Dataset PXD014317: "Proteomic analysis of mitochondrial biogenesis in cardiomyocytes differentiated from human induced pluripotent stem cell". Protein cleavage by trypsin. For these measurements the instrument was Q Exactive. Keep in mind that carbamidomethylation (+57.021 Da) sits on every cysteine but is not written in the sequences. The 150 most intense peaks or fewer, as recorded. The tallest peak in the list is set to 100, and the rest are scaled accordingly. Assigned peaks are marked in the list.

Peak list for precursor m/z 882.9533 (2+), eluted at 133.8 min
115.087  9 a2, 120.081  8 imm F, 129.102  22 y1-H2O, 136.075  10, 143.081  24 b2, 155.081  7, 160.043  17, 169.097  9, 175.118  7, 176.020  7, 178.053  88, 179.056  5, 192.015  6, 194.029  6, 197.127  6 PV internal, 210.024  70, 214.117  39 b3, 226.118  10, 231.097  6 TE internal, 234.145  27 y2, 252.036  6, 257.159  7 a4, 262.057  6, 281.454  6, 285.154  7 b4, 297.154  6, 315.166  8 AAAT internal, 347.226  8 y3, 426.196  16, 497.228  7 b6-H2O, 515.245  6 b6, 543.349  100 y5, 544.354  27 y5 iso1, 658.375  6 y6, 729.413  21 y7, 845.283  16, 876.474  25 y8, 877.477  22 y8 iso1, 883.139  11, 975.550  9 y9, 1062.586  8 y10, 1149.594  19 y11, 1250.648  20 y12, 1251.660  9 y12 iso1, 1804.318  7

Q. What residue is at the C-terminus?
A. The residue is lysine (K).

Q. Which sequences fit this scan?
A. AAAATETSSVFADPVISK
Match confidence: 99%
Other contenders: none close

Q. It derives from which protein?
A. Small ribosomal subunit protein uS7m (Mrps7, Q80X85, Mus musculus), residues 76 to 93.

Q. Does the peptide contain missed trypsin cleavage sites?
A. It has none.